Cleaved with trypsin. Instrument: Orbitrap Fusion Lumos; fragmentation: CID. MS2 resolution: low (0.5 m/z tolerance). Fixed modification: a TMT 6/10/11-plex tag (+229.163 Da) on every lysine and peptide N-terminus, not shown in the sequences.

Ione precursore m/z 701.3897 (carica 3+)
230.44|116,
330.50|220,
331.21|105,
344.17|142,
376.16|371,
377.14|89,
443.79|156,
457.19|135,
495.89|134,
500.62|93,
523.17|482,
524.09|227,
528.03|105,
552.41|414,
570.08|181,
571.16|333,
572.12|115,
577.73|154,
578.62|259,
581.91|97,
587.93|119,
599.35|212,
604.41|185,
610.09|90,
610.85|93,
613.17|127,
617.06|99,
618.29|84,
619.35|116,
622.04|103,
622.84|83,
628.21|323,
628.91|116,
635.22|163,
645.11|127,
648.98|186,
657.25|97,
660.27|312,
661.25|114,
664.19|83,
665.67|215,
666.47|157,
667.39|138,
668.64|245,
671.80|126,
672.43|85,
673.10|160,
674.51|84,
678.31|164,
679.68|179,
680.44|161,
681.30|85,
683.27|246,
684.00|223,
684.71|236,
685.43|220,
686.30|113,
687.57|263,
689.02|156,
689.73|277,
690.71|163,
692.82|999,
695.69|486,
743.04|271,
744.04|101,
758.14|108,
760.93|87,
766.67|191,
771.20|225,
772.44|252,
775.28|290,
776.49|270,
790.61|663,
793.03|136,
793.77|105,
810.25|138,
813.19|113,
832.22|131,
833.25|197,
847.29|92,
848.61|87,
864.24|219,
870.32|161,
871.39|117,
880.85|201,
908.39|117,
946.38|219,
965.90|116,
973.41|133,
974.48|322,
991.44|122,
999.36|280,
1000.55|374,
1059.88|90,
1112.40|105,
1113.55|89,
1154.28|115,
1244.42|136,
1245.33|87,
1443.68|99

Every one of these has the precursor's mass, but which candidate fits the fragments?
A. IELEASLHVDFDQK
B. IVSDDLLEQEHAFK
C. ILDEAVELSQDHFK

Best fit: C
Matched b and y ion counts: 6 for A, 6 for B and 18 for C.

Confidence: secure
Peak annotations: 376.16 -> y1 +K; 523.17 -> y2 +F; 660.27 -> y3 +H; 775.28 -> y4 +D; 552.41 -> y7++ +LSQ; 880.85 -> y13++; 571.16 -> b3 +ILD; 771.20 -> b5 +EA; 870.32 -> b6 +V; 999.36 -> b7 +E; 1112.40 -> b8 +L; 664.19 -> b10++ +SQ; 790.61 -> b12++ +DH; 692.82 -> y10-H2O++; 377.14 -> y1 iso1; 524.09 -> y2 iso1; 572.12 -> b3 iso1; 661.25 -> y3 iso1; 1113.55 -> b8 iso1